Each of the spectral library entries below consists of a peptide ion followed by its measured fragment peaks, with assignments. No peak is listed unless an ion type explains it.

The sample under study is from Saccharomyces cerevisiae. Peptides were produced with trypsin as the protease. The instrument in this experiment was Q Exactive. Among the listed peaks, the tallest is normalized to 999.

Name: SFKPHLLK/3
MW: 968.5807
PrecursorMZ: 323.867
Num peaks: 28
70.07 126 immonium P
84.08 656 immonium K-NH3
86.10 427 immonium L/I
110.07 110 immonium H
120.08 509 immonium F
129.10 999 y1-H2O
130.09 187 y1-NH3
147.11 305 y1
207.11 667 a2
223.15 20 int. HL-CO
226.15 27 int. KP
235.12 244 int. PH
251.15 80 int. HL
260.20 86 y2
276.17 56 int. FK
294.86 20 y7^3
299.16 21 b5^2
304.20 75 y5^2
348.20 118 int. PHL
359.73 27 y6-NH3^2
363.21 65 int. KPH
368.25 59 y6^2
373.28 111 y3
461.28 58 int. PHLL
476.30 42 int. KPHL
510.34 67 y4
597.31 71 b5
607.39 380 y5
Probability: 0.99

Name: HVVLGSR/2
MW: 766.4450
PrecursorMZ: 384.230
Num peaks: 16
72.08 318 immonium V
86.10 575 immonium L/I
110.07 999 immonium H
112.09 30 immonium R-NH3
145.06 22 int. GS
158.09 62 y1-NH3
175.12 171 y1
209.14 799 a2
237.13 436 b2
302.14 64 y3-NH3
318.19 113 b3-H2O
319.17 36 y3
336.20 28 b3
432.25 183 y4
531.32 931 y5
630.39 438 y6
Probability: 0.99